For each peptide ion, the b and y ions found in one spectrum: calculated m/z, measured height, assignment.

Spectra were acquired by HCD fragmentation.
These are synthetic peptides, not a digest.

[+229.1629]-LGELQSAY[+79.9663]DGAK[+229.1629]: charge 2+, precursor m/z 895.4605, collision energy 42
| 343.254 | 400 | b1
| 376.276 | 720 | y1
| 400.276 | 310 | b2
| 447.313 | 160 | y2
| 504.334 | 1000 | y3
| 529.318 | 870 | b3
| 619.361 | 160 | y4
| 642.402 | 420 | b4
| 770.461 | 290 | b5
| 857.493 | 200 | b6
| 862.391 | 60 | y5
| 928.530 | 110 | b7
| 933.428 | 60 | y6
| 1020.460 | 80 | y7
| 1286.587 | 60 | b9

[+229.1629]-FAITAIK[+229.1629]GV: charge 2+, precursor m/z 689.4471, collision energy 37
| 377.239 | 740 | b1
| 448.276 | 1000 | b2
| 532.366 | 640 | y3
| 561.360 | 610 | b3
| 602.397 | 460 | b7(2+)
| 630.908 | 180 | b8(2+)
| 645.450 | 300 | y4
| 662.407 | 390 | b4
| 716.487 | 340 | y5
| 733.445 | 550 | b5
| 817.534 | 580 | y6
| 846.529 | 350 | b6
| 930.619 | 260 | y7
| 1001.656 | 310 | y8

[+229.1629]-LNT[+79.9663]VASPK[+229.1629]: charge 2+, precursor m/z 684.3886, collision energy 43
| 316.202 | 70 | y4(2+)
| 343.254 | 380 | b1
| 376.276 | 270 | y1
| 457.297 | 280 | b2
| 473.328 | 1000 | y2
| 560.361 | 280 | y3
| 631.398 | 270 | y4
| 730.466 | 130 | y5

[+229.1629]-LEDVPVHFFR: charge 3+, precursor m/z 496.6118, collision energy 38
| 175.119 | 140 | y1
| 303.661 | 480 | y4(2+)
| 322.187 | 100 | y2
| 343.254 | 80 | b1
| 353.195 | 40 | y5(2+)
| 401.722 | 140 | y6(2+)
| 451.256 | 20 | y7(2+)
| 469.256 | 310 | y3
| 472.297 | 130 | b2
| 587.324 | 1000 | b3
| 606.315 | 400 | y4
| 686.392 | 320 | b4
| 705.383 | 120 | y5
| 783.445 | 30 | b5
| 802.436 | 130 | y6
| 882.513 | 30 | b6

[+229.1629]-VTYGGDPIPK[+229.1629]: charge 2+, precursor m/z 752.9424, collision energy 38
| 329.239 | 240 | b1
| 376.276 | 70 | y1
| 430.286 | 140 | b2
| 473.328 | 1000 | y2
| 586.413 | 20 | y3
| 593.350 | 50 | b3
| 650.371 | 30 | b4
| 683.465 | 200 | y4
| 707.393 | 30 | b5
| 822.419 | 280 | b6
| 912.535 | 10 | y7
| 919.472 | 30 | b7
| 1032.556 | 40 | b8
| 1176.646 | 10 | y9

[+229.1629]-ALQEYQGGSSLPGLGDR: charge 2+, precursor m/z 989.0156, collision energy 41
| 175.119 | 660 | y1
| 290.146 | 40 | y2
| 301.207 | 1000 | b1
| 347.167 | 60 | y3
| 414.291 | 500 | b2
| 460.251 | 60 | y4
| 517.273 | 40 | y5
| 542.350 | 450 | b3
| 572.291 | 10 | y12(2+)
| 614.326 | 350 | y6
| 671.393 | 490 | b4
| 727.410 | 70 | y7
| 814.442 | 50 | y8
| 834.456 | 170 | b5
| 901.474 | 40 | y9
| 958.495 | 40 | y10
| 962.514 | 100 | b6
| 1015.517 | 130 | y11
| 1019.536 | 70 | b7
| 1076.557 | 40 | b8
| 1143.575 | 40 | y12
| 1163.589 | 40 | b9
| 1250.621 | 30 | b10
| 1306.639 | 90 | y13
| 1435.681 | 30 | y14
| 1563.740 | 10 | y15
| 1676.824 | 10 | y16